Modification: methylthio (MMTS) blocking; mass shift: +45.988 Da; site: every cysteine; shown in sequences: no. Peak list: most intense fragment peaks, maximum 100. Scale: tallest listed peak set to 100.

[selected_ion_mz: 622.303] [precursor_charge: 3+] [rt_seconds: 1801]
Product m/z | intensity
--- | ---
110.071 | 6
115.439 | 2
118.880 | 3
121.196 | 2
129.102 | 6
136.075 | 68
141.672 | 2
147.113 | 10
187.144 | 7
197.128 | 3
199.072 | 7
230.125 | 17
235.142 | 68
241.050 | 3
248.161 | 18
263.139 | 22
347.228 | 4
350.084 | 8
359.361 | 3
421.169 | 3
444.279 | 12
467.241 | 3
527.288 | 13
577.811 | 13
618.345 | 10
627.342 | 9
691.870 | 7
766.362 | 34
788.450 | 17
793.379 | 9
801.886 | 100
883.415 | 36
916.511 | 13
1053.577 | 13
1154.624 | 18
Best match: VYACEVTHQGLSSPVTK
Assignment confidence: secure
Chemical formula: C80H129N21O26S2; Calculated monoisotopic mass: 1863.8859 Da; Bonds covered: 14 of 16; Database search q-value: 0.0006
Ions assigned: 110.071 -> immonium H, 129.102 -> y1-18, 136.075 -> immonium Y, 147.113 -> y1, 197.128 -> internal PV, 235.142 -> a2, 248.161 -> y2, 263.139 -> b2, 347.228 -> y3, 350.084 -> internal ACE, 444.279 -> y4, 527.288 -> y10^2, 577.811 -> y11^2, 618.345 -> y6, 627.342 -> y12^2, 691.870 -> y13^2, 766.362 -> y14^2, 788.450 -> y8, 793.379 -> y15-17^2, 801.886 -> y15^2, 883.415 -> y16^2, 916.511 -> y9, 1053.577 -> y10, 1154.624 -> y11

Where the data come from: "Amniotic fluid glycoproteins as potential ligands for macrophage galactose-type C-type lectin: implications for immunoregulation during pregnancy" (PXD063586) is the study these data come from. The biological material was derived from Homo sapiens. Sample details: material: amniotic fluid. The protease here was trypsin. The instrument in this experiment was Orbitrap Exploris 480.